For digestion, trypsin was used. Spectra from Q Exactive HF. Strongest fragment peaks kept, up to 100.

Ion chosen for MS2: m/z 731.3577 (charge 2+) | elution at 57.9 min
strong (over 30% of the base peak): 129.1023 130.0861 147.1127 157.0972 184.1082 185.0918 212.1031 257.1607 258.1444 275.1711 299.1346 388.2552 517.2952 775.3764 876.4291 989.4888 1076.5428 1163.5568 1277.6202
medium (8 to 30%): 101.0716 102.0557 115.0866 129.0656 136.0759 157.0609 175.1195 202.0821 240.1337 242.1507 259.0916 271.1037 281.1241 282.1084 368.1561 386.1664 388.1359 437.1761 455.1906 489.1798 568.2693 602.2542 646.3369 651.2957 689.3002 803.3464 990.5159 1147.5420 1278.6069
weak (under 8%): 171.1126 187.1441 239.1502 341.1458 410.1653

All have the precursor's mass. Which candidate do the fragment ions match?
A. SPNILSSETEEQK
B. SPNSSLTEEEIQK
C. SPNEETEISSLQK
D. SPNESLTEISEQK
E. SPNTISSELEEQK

B. Count of matched b and y ions: 6 for A, 12 for B, 7 for C, 6 for D and 8 for E.

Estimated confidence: 0.99
Identified fragments:
- 101.0716: imm(Q)
- 102.0557: imm(E)
- 129.1023: y1-H2O
- 130.0861: y1-NH3
- 147.1127: y1
- 157.0972: a2
- 184.1082: internal-PN-CO
- 185.0918: b2
- 202.0821: internal-NS
- 212.1031: internal-PN
- 242.1507: internal-IQ
- 257.1607: y2-H2O
- 258.1444: y2-NH3
- 259.0916: internal-EE
- 275.1711: y2
- 281.1241: b3-H2O
- 282.1084: b3-NH3
- 299.1346: b3
- 368.1561: b4-H2O
- 386.1664: b4
- 388.1359: internal-EEE
- 388.2552: y3
- 455.1906: b5-H2O
- 489.1798: internal-TEEE
- 517.2952: y4
- 568.2693: b6-H2O
- 646.3369: y5
- 775.3764: y6
- 876.4291: y7
- 1076.5428: y9
- 1277.6202: y11